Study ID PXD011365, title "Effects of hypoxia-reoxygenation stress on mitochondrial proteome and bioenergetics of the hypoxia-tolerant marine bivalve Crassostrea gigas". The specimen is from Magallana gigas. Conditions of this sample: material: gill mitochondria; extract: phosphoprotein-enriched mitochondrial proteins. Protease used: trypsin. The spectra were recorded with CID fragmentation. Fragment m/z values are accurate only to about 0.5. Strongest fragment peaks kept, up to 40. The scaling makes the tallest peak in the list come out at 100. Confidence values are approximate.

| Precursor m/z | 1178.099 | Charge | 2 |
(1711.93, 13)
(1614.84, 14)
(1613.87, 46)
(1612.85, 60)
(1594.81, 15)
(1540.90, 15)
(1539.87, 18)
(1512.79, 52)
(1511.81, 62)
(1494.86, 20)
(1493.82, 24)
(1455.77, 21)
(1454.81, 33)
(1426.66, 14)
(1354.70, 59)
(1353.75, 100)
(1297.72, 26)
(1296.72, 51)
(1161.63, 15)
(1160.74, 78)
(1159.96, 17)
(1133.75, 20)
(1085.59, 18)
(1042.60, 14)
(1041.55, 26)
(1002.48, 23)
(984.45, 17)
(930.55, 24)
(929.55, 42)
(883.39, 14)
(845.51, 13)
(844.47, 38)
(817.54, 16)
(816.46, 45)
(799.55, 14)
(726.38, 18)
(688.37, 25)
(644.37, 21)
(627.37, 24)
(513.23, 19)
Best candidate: [+57.0215]-GVDLAMVTGTGPNGVIQADDVLR (0.60)
Precursor neutral mass: 2354.183 Da
Peak identities: 688.37 y6; 816.46 y7; 929.55 y8; 1085.59 y10; 1296.72 y12; 1353.75 y13; 1454.81 y14; 1511.81 y15; 1612.85 y16; 1711.93 y17; 513.23 b5; 644.37 b6; 844.47 b8; 1002.48 b10; 1426.66 b15; 1539.87 b16; 1493.82 y15-H2O; 1594.81 y16-H2O; 726.38 b7-NH3; 883.39 b9-H2O; 984.45 b10-H2O; 1041.55 b11-H2O; 817.54 y7 iso1; 845.51 b8 iso1; 930.55 y8 iso1; 1042.60 b11-H2O iso1; 1297.72 y12 iso1; 1354.70 y13 iso1; 1455.77 y14 iso1; 1494.86 y15-H2O iso1; 1512.79 y15 iso1; 1540.90 b16 iso1; 1613.87 y16 iso1